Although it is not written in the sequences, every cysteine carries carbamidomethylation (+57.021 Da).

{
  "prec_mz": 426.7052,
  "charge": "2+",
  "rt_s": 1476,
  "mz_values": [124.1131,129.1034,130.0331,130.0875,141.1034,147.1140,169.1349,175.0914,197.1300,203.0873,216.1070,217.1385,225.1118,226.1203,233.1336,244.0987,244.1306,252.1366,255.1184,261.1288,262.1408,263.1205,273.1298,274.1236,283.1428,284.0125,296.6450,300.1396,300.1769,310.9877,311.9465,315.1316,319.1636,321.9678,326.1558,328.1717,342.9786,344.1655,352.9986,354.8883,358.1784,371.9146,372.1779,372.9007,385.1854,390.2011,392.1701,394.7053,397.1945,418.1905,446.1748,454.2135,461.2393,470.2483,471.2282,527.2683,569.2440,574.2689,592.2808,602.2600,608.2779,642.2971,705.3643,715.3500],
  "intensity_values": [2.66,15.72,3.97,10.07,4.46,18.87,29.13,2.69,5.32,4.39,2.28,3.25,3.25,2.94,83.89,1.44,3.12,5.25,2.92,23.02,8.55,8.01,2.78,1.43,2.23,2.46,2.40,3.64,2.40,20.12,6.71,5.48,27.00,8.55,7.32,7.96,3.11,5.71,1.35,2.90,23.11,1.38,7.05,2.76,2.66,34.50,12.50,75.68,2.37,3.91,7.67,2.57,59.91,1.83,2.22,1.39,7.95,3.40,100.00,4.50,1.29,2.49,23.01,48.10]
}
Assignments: 147.1140: y1+, 262.1408: y2+, 319.1636: y3+, 390.2011: y4+, 461.2393: y5+, 592.2808: y6+, 296.6450: y6++, 705.3643: y7+, 261.1288: b2+, 392.1701: b3+, 129.1034: y1-H2O+, 130.0875: y1-NH3+, 244.1306: y2-H2O+, 574.2689: y6-H2O+, 197.1300: b2-CH4SO+, 328.1717: b3-CH4SO+, 470.2483: b5-CH4SO+, 527.2683: b6-CH4SO+, 642.2971: b7-CH4SO+, 233.1336: a2+, 394.7053: parent-CH4SO++, 418.1905: parent-NH3++, 175.0914: internal-MA-CO, 203.0873: internal-MA, 274.1236: internal-MAA, 315.1316: internal-AAGD
What it could be:
1) M(ox)LMAAGDK - 99%
Formula: C34H61N9O12S2
Calculated monoisotopic mass: 851.3881 Da
Intensity explained: 68%
Bonds covered: 7 of 7
Precursor neutral mass: 851.396 Da

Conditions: Sample species: Homo sapiens. Peptides were generated by digestion with trypsin. Fragmentation by HCD.